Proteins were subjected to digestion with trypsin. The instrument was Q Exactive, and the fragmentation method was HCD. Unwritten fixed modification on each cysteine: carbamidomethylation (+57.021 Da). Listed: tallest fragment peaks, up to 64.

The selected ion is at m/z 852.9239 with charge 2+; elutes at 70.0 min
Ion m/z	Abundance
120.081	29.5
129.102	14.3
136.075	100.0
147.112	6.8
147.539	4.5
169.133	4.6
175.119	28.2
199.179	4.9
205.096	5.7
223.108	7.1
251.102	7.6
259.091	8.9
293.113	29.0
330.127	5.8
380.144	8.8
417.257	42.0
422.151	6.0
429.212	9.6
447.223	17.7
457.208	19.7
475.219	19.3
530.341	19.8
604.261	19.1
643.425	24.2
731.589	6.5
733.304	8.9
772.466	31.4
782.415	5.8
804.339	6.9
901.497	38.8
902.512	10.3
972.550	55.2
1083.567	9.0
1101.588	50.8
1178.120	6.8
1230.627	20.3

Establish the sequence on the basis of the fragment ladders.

Since the precursor at m/z 852.9239 has charge 2+, its neutral mass is 1703.833 Da.

y ions: C-terminus first, starting mass water plus a proton (19.018):
y1 175.119: +156.101 = R
y 417.257: +242.138 = maybe E + L/I, or K + N; order not shown
y 530.341: +113.084 = L/I
y 643.425: +113.084 = L/I
y 772.466: +129.041 = E
y 972.550: +200.084 = maybe A + E; order not shown
y 1101.588: +129.038 = E
y 1230.627: +129.039 = E
MH+ minus the last y ion: 474.21 = residues not identified by this step

Beginning at a proton (1.007), read the b ions from the N-terminus:
b 475.219: +474.212 = residues not identified by this step
b 604.261: +129.042 = E
b 733.304: +129.043 = E
b 804.339: +71.035 = A

Across the two ladders, b 804.339 to the complement of y 772.466: 129.04 = E

The steps fix (474.212 Da)EEAEELL(242.138 Da)R, where a mass stands for residues that they leave open. Any L could be I.

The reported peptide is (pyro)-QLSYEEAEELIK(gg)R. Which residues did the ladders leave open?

474.212 Da is (pyro)-QLSY, whose residues add up to 474.211.
242.138 Da is K(gg), whose residues add up to 242.138.
The peptide's calculated mass is 1703.837 Da.

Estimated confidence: 99%
Peak labels: 136.075 -> imm(Y), 175.119 -> y1, 223.108 -> int. SY-CO, 251.102 -> int. SY, 259.091 -> int. EE, 293.113 -> int. YE, 330.127 -> int. EEA, 380.144 -> int. SYE, 417.257 -> y2, 447.223 -> a4, 457.208 -> b4-H2O, 475.219 -> b4, 530.341 -> y3, 604.261 -> b5, 643.425 -> y4, 733.304 -> b6, 772.466 -> y5, 804.339 -> b7, 972.550 -> y7, 1083.567 -> y8-H2O, 1101.588 -> y8, 1230.627 -> y9